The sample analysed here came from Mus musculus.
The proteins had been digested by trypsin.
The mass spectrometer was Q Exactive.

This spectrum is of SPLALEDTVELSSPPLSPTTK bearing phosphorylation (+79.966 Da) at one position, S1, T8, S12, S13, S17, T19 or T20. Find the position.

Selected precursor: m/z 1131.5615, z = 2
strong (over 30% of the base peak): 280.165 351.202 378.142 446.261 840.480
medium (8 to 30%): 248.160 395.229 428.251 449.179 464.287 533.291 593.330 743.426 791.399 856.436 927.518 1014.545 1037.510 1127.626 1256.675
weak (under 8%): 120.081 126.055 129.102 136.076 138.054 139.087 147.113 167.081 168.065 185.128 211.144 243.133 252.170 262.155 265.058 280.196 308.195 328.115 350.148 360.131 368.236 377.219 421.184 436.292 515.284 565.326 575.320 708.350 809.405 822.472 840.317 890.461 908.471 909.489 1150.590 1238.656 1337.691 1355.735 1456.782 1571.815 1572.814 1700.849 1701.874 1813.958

Result: site S1, S(+79.97)PLALEDTVELSSPPLSPTTK. The ions b3 at 378.142, b4 at 449.179 and y17 at 1813.958 fit S1 and not T8. The fragment evidence, b3 at 378.142, y10 at 1014.545 and y12 at 1256.675, agrees with S1 but not with S12. Supporting ion data: b3 at 378.142, y9 at 927.518 and y10 at 1014.545. Fit: S1, not S13.

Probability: 99%
Ions assigned:
147.113: y1
248.160: y2
446.261: y4
533.291: y5
743.426: y7
840.480: y8
927.518: y9
1014.545: y10
1127.626: y11
1256.675: y12
1355.735: y13
1456.782: y14
1571.815: y15
1700.849: y16
1813.958: y17
265.058: b2
378.142: b3
449.179: b4
129.102: y1-H2O
428.251: y4-H2O
515.284: y5-H2O
822.472: y8-H2O
1238.656: y12-H2O
167.081: b2-H3PO4
280.165: b3-H3PO4
360.131: b3-H2O
351.202: b4-H3PO4
464.287: b5-H3PO4
593.330: b6-H3PO4
708.350: b7-H3PO4
809.405: b8-H3PO4
908.471: b9-H3PO4
1037.510: b10-H3PO4
1150.590: b11-H3PO4
350.148: a3
421.184: a4
185.128: int. LA
211.144: int. PL
243.133: int. LE
308.195: int. PPL
395.229: int. SPPL
1572.814: y15 M+1